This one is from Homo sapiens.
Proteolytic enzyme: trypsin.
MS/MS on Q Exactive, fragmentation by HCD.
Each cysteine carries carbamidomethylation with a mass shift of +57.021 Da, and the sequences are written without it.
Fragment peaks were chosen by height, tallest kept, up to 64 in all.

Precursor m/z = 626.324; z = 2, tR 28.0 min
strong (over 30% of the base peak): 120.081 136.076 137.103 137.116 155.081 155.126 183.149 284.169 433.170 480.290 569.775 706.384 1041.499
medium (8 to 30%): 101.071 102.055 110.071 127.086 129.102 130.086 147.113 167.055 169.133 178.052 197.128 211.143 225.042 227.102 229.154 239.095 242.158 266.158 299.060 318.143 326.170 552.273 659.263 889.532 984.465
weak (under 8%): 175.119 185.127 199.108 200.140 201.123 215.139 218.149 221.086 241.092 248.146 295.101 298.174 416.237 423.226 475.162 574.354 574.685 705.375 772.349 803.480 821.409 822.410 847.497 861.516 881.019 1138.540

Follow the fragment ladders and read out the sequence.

Precursor at m/z 626.324 and 2+, hence neutral mass 1250.633 Da.

Here is the y series, read from the C-terminus and starting from water plus a proton (19.018):
y1 155.126: +136.108 = K(+8.01)
y2 284.169: +129.043 = E
y4 480.290: +196.121 = a gap that may be P + V (this step gives no order)
y6 706.384: +226.094 = a gap that may be E + P (this step gives no order)
y7 821.409: +115.025 = D
y8 984.465: +163.056 = Y
y9 1041.499: +57.034 = G
y10 1138.540: +97.041 = P
Intact peptide (MH+) less the final y ion: 113.10 = L/I

The b series is read from the N-terminus and starts from a proton (1.007):
b2 211.143: +210.136 = a gap that may be L/I + P (this step gives no order)
b? 772.349: +561.206 = a stretch that the mass alone does not identify

Partial sequence: LPGYD(226.094 Da)(196.121 Da)EK(+8.01). L = Leu or Ile.

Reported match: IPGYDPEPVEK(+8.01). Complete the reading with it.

The gap of 226.094 is PE, calculated 226.095.
The gap of 196.121 is PV, calculated 196.121.
Whole peptide: calculated 1250.627 Da, measured 1250.633.

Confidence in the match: 99%
Explained peaks:
102.06  E immonium
136.08  Y immonium
137.12  y1-H2O
155.13  y1
183.15  a2
211.14  b2
266.16  y2-H2O
284.17  y2
318.14  int PGY
326.17  int EPV
433.17  int PGYD
480.29  y4
569.78  y10++
659.26  int PGYDPE
706.38  y6
772.35  b7
821.41  y7
822.41  y7 M+1
984.47  y8
1041.50  y9
1138.54  y10